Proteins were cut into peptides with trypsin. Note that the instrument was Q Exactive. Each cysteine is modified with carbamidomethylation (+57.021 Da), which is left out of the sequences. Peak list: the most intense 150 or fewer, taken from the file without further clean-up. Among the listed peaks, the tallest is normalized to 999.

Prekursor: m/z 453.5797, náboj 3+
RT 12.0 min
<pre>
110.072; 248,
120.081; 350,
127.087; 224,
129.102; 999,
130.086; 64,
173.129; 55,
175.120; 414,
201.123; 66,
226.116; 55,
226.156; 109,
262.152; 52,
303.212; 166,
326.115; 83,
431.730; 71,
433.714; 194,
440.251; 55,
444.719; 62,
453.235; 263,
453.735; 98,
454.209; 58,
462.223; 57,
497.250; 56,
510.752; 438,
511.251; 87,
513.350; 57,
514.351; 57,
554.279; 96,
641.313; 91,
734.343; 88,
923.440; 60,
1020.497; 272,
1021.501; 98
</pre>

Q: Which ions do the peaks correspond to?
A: y_1 +R at 175.120 | y_4 +QGH at 497.250 | y_5 +G at 554.279 | y_6 +S at 641.313 | y_8++ +PQ at 433.714 | y_9 +G at 923.440 | y_9++ at 462.223 | y_10 +P at 1020.497 | y_10++ at 510.752 | PK internal at 226.156 | immonium H at 110.072 | y_10++ isotope at 511.251 | y_10 isotope at 1021.501

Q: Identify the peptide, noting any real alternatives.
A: IPKPGPQSGQGHR (almost certain)

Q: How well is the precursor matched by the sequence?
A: That is an error of -3.1 ppm, since the calculated m/z is 453.5811.